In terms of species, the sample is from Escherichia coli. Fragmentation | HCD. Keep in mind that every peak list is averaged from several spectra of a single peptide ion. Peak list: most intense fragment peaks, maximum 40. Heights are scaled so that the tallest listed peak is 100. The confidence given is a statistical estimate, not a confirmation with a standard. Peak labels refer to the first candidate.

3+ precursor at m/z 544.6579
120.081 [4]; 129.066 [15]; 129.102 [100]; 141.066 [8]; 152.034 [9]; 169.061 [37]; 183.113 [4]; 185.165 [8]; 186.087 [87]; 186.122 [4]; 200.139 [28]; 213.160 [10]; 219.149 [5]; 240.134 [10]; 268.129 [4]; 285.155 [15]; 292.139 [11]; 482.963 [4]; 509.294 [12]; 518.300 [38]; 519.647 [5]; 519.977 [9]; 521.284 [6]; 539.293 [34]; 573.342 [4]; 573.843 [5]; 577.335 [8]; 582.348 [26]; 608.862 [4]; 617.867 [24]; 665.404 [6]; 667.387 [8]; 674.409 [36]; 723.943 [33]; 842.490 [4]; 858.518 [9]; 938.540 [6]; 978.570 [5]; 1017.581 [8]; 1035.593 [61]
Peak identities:
539.293	y4
667.387	y5
938.540	y8
1035.593	y9
518.300	y9(2+)
582.348	y10(2+)
617.867	y11(2+)
674.409	y12(2+)
723.943	y13(2+)
482.963	y13(3+)
186.087	b2
285.155	b3
129.102	y1-18
521.284	y4-18
1017.581	y9-18
509.294	y9-18(2+)
573.342	y10-18(2+)
608.862	y11-18(2+)
665.404	y12-18(2+)
169.061	b2-17
268.129	b3-17
185.165	int VL-28
200.139	int AK
213.160	int VL
292.139	int PH(cam)
573.843	y10-18(2+)+i
Rank 1: GQVLAKPGTIKPH(cam)TK
Reliability: very high, 99%
Mods: carbamidomethylation on H13; Calculated monoisotopic mass: 1630.9519 Da; Matched intensity: 86%